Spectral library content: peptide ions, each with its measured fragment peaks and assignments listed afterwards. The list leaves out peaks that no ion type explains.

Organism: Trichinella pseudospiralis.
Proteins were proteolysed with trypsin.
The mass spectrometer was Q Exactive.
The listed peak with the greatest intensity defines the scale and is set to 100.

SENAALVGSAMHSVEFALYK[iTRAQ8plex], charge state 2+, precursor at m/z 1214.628
110.071 / 49 = immonium H;
217.081 / 40 = b_2;
257.123 / 42 = internal-NAA;
305.208 / 22 = whole tag;
331.123 / 54 = b_3;
370.208 / 22 = internal-NAAL;
402.160 / 71 = b_4;
451.313 / 100 = y_1;
455.186 / 38 = b_5-H2O;
456.176 / 37 = b_5-NH3;
473.197 / 66 = b_5;
568.271 / 29 = b_6-H2O;
569.258 / 22 = b_6-NH3;
586.280 / 29 = b_6;
614.374 / 63 = y_2;
727.461 / 42 = y_3;
798.492 / 35 = y_4;
945.565 / 26 = y_5;
1074.606 / 28 = y_6;
1260.710 / 31 = y_8;
1397.778 / 27 = y_9;
1743.882 / 24 = y_13;
1842.966 / 19 = y_14
Posterior probability: 99%

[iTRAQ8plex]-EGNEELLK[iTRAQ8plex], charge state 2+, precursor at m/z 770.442
434.248 / 70 = b_1;
451.313 / 100 = y_1;
564.397 / 23 = y_2;
605.312 / 36 = b_3;
734.350 / 43 = b_4;
863.397 / 76 = b_5;
976.477 / 42 = b_6;
1089.561 / 36 = b_7
Posterior probability: 99%

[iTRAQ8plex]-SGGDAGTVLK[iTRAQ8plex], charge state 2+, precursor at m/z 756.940
392.240 / 43 = b_1;
449.262 / 14 = b_2;
451.313 / 100 = y_1;
564.398 / 17 = y_2;
621.308 / 73 = b_4;
692.345 / 32 = b_5;
832.403 / 36 = b_7-H2O;
850.417 / 38 = b_7;
892.571 / 13 = y_6;
921.490 / 15 = a_8;
949.483 / 44 = b_8;
1062.564 / 36 = b_9
Posterior probability: 99%

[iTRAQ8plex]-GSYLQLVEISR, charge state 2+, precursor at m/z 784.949
136.075 / 34 = immonium Y;
158.092 / 16 = y_1-NH3;
175.118 / 100 = y_1;
245.123 / 15 = y_2-NH3;
262.150 / 14 = y_2;
305.210 / 15 = whole tag;
362.227 / 45 = b_1;
375.234 / 47 = y_3;
449.258 / 37 = b_2;
612.326 / 18 = b_3;
716.422 / 15 = y_6;
844.483 / 33 = y_7;
853.463 / 61 = b_5;
957.568 / 14 = y_8;
966.541 / 17 = b_6;
1120.623 / 35 = y_9;
1194.659 / 13 = b_8;
1207.654 / 13 = y_10;
1208.660 / 14 = y_10 isotope
Posterior probability: 99%

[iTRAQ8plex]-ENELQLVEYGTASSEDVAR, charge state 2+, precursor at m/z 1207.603
175.118 / 61 = y_1;
246.155 / 15 = y_2;
345.223 / 100 = y_3;
434.250 / 83 = b_1;
460.250 / 22 = y_4;
548.292 / 39 = b_2;
649.339 / 28 = a_3;
676.328 / 17 = y_6;
677.334 / 82 = b_3;
762.423 / 17 = a_4;
790.418 / 52 = b_4;
834.385 / 16 = y_8;
890.485 / 17 = a_5;
918.476 / 73 = b_5;
992.460 / 42 = y_10;
1031.564 / 39 = b_6;
1130.628 / 30 = b_7;
1155.525 / 42 = y_11;
1199.089 / 29 = prec-NH3++;
1259.671 / 25 = b_8;
1284.565 / 50 = y_12;
1383.636 / 42 = y_13;
1496.718 / 31 = y_14;
1607.747 / 13 = y_15-NH3;
1624.784 / 24 = y_15;
1737.878 / 16 = y_16;
1738.856 / 15 = b_13;
1980.948 / 12 = y_18
Posterior probability: 99%